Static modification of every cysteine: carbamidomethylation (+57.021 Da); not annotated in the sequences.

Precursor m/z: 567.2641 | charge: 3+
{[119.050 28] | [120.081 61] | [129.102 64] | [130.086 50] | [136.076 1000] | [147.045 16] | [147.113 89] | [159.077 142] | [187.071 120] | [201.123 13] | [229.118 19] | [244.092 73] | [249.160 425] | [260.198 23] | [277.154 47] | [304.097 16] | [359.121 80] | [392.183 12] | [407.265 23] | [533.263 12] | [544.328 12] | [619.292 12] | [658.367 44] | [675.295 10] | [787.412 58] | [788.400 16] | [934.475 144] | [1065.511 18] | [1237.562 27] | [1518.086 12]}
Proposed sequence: YLDAGDMFENHFLK (confident)
PTMs: none | Monoisotopic mass: 1698.7712 Da | Precursor mass error: -0.4 ppm | Matched intensity: 97% | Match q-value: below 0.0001 | Source protein: A-type ATP synthase subunit B (atpB, A0A060HSU8) | Residues: 406-419 | Protein's organism: Nitrososphaera viennensis
Annotated peaks: 136.076 immonium Y, 249.160 a2, 934.475 y7, 159.077 internal DA-CO, 187.071 internal DA, 147.113 y1, 359.121 internal DAGD, 244.092 internal EN, 129.102 y1-H2O, 120.081 immonium F, 787.412 y6, 130.086 y1-NH3, 277.154 b2, 658.367 y5, 1237.562 y10, 407.265 y3, 260.198 y2, 229.118 internal LD, 1065.511 y8, 304.097 internal GDM, 201.123 internal LD-CO, 533.263 y8^2, 619.292 y10^2, 544.328 y4, 392.183 b3

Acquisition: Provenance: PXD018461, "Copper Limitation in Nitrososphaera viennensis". This one is from Nitrososphaera viennensis EN76. Recorded for this sample: strain: EN76; material: cells; treatment: copper limitation (TETA chelator); time: 13 days; extract: TRIzol protein extract. Digestion protease: trypsin. Recorded on Q Exactive Plus. Processing: isotope clusters collapsed and converted to charge 1; other peaks left as measured.